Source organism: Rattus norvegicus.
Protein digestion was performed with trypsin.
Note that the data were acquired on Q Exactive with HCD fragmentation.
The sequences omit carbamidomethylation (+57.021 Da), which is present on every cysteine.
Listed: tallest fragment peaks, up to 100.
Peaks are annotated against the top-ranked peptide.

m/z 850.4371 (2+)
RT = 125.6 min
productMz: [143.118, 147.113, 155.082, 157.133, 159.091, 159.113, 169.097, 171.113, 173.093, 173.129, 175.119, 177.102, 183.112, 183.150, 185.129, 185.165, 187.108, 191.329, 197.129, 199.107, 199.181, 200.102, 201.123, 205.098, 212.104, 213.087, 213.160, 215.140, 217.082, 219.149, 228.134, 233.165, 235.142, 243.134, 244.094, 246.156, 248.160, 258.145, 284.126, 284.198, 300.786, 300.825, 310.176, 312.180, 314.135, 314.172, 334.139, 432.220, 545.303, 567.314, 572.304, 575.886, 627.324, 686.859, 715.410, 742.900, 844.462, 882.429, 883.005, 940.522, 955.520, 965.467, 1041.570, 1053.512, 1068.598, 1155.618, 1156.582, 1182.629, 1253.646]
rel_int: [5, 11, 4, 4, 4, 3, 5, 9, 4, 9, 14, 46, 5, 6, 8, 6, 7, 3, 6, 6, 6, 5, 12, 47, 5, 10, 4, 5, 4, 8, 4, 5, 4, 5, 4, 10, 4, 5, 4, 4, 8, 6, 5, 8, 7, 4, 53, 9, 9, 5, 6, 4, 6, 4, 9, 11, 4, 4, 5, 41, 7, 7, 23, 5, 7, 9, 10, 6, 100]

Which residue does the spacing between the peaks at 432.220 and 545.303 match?
Observed difference: 113.083. Matching residue: leucine or isoleucine (L/I). Residue mass: 113.084.

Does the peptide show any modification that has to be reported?
No, none.

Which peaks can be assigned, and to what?
143.118 is int. GL-CO, 171.113 is int. GL, 175.119 is y1, 177.102 is a2, 199.107 is int. TP, 205.098 is b2, 213.087 is int. PD, 215.140 is int. EL-CO, 217.082 is int. DT, 243.134 is int. EL, 246.156 is y2, 284.198 is int. GLI, 314.135 is int. PDT, 334.139 is b3, 432.220 is y4, 545.303 is y5, 627.324 is y12^2, 715.410 is y7, 940.522 is y9, 1041.570 is y10, 1253.646 is y12

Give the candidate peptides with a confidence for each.
GFELPDTPQGLIGEAR
Confidence: confident